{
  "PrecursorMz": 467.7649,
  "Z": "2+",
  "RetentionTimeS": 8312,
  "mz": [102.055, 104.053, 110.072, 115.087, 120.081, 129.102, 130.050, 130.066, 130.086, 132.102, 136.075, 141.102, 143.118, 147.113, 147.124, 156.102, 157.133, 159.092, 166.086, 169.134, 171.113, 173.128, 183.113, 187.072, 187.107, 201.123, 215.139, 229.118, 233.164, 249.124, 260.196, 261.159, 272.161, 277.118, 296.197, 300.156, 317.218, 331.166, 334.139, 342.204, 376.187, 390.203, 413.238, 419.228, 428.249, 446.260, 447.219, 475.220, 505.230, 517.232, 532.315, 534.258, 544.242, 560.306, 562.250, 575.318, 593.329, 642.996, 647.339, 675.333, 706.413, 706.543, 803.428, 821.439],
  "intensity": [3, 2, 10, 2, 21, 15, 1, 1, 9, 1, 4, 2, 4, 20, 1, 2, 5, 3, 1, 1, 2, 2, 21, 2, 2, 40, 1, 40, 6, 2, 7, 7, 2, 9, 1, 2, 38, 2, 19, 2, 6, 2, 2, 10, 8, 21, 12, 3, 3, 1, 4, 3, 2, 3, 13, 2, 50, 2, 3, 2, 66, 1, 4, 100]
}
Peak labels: y7 821.439, y6 706.413, y5 593.329, b2 229.118, a2 201.123, y3 317.218, imm. F 120.081, y4 446.260, y1 147.113, internal FEG 334.139, y1-H2O 129.102, y1-NH3 130.086, internal FE 277.118, y4-H2O 428.249, y2 260.196, internal IF 261.159, internal IF-CO 233.164, internal DIF 376.187, y7-H2O 803.428, internal GI-CO 143.118, a6 647.339, internal DIFE 505.230, imm. E 102.055, b6 675.333, internal FE-CO 249.124, internal IFE 390.203, b3 342.204, y5-H2O 575.318, internal EG 187.072, internal GI 171.113, internal EGI 300.156
Likeliest peptide: IDIFEGIK
Posterior probability: 0.99
Precursor mass error: -2.0 ppm
Explained intensity: 81%
Cleavages seen: 7 of 7
From protein: Succinate--CoA ligase [GDP-forming] subunit beta, mitochondrial (SUCLG2, Q96I99)
Neutral mass: 933.515 Da
Cleavage: one end was not made by the enzyme

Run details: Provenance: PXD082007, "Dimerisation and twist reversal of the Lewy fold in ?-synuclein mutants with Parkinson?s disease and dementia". Sample organism: Homo sapiens. Recorded for this sample: material: brain; extract: sarkosyl-insoluble fraction; method: label-free LC-MS/MS, Q Exactive Plus. Peptides were produced with trypsin as the protease. Fragmentation mode: HCD.